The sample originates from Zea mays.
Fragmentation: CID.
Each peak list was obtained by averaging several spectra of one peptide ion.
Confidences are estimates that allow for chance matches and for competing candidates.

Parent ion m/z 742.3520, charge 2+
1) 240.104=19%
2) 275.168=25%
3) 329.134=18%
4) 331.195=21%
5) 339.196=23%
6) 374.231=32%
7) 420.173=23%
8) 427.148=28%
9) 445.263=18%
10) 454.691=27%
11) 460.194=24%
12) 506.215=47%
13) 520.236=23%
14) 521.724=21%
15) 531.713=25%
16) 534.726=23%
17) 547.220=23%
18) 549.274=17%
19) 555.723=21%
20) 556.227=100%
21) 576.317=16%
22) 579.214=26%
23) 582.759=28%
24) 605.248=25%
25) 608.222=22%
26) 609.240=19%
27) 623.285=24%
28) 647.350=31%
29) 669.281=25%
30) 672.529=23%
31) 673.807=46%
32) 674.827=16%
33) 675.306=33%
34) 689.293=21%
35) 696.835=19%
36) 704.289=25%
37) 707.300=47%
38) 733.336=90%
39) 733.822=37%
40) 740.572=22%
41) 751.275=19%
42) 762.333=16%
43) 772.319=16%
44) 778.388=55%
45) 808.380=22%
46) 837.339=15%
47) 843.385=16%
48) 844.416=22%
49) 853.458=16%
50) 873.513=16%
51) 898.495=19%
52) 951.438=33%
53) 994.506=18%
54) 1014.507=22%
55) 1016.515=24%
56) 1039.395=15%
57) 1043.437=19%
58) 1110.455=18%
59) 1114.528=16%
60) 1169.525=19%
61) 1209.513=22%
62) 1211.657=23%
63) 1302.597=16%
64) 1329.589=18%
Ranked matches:
1. HTC(cam)AHVMAMAVQK | 99%
Modified residues: carbamidomethylation on C3
Matched intensity: 35%
Residues whose order the peaks leave open: C3-A4, H5-V6
Peak annotations: 275.168 (y2) | 374.231 (y3) | 445.263 (y4) | 576.317 (y5) | 647.350 (y6) | 778.388 (y7) | 1014.507 (y9) | 623.285 (y11++) | 673.807 (y12++) | 837.339 (b7) | 454.691 (b8++) | 1039.395 (b9) | 1110.455 (b10) | 555.723 (b10++) | 1209.513 (b11) | 605.248 (b11++) | 669.281 (b12++) | 1329.589 (y12-NH3) | 733.336 (precursor-H2O++) | 733.822 (precursor-NH3++)